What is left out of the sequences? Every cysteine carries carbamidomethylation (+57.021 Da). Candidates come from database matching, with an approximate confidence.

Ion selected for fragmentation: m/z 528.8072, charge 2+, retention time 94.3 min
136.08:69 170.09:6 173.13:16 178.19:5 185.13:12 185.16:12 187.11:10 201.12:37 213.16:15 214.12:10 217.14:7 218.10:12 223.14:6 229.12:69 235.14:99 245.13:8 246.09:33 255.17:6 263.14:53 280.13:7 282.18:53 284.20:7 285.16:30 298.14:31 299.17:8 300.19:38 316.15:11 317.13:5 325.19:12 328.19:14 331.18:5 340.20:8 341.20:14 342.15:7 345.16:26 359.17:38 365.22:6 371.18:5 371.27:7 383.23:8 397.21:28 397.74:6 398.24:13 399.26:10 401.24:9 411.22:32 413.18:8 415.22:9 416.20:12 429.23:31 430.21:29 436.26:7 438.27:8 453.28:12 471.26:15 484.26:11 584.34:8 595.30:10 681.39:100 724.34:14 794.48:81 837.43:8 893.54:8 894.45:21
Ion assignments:
681.39 y6
235.14 a2
794.48 y7
136.08 immonium Y
263.14 b2
471.26 y4
341.20 y6^2
325.19 internal-PLN
893.54 y8
584.34 y5
438.27 y8-H2O^2
245.13 b2-H2O
397.74 y7^2
Proposed sequence: YVLPLNID(-h2o)K (confidence 0.85)
Modifications: dehydration on D8
Elemental formula: C51H81N11O13
Theoretical neutral mass: 1055.6015 Da
Error: -1.6 ppm
Intensity explained: 37%
Taxon: Homo sapiens
Order taken from the database: N6-K9

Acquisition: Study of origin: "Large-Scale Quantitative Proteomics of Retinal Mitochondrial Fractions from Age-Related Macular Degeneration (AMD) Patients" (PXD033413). Origin (species): Homo sapiens. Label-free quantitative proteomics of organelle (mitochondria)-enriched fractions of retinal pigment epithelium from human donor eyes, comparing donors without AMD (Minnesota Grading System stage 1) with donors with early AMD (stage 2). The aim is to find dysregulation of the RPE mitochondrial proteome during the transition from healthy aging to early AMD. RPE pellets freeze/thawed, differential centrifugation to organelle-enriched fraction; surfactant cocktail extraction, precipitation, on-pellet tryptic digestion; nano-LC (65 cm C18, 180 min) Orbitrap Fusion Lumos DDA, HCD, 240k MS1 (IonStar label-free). Conditions of this sample: material: retinal pigment epithelium, organelle-enriched fraction; clinical group: no AMD (Minnesota Grading System stage 1). The peptides result from digestion with trypsin. Source instrument: Orbitrap Fusion Lumos.